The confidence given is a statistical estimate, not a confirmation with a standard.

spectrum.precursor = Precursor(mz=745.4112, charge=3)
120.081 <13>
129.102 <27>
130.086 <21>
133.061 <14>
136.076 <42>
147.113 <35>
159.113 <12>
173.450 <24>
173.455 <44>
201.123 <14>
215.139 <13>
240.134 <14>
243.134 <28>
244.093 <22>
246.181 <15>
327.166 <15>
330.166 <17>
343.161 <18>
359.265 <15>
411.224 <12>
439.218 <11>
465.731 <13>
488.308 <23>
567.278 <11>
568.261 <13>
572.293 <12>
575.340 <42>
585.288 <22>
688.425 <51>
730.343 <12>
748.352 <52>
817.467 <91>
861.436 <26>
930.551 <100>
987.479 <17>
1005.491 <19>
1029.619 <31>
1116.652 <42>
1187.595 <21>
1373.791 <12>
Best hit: QDVLEYISGLSVLELSELVK
Probability: 0.99
Other possibilities: -
Mods: none; Formula: C101H168N22O34; Explained intensity: 83%; Bond coverage: 16 of 19; Source protein: Large ribosomal subunit protein bL12 (rplL, A0AA86DYU0); Measured neutral mass: 2233.212 Da; Order not shown by the fragments: Q1-D2, L4-E5, S8-G9
Peak annotations: {"129.102": "y1-H2O", "130.086": "y1-NH3", "136.076": "Imm-Y", "147.113": "y1", "201.123": "internal IS", "215.139": "internal LE-CO", "243.134": "internal LE", "244.093": "b2", "246.181": "y2", "330.166": "internal ELS", "343.161": "b3", "359.265": "y3", "439.218": "b4-NH3", "488.308": "y4", "567.278": "b5-H2O", "568.261": "b5-NH3", "575.340": "y5", "585.288": "b5", "688.425": "y6", "730.343": "b6-H2O", "748.352": "b6", "817.467": "y7", "861.436": "b7", "930.551": "y8", "987.479": "b9-H2O", "1005.491": "b9", "1029.619": "y9", "1116.652": "y10", "1187.595": "b11-H2O", "1373.791": "y13"}

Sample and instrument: Species in the dataset: Sulfurospirillum multivorans and Sulfurospirillum cavolei NBRC 109482. Proteomics of Sulfurospirillum multivorans and Sulfurospirillum cavolei to study fermentative hydrogen production. Cells were grown on pyruvate alone (fermentation) or pyruvate with fumarate as electron acceptor (respiration), and their proteomes were compared to identify the hydrogenase and enzymes involved in fermentation. The sample: material: cells; extract: crude extract, short SDS gel cleanup. Peptides were generated by digestion with trypsin. Fragmentation: HCD; instrument: Orbitrap Fusion.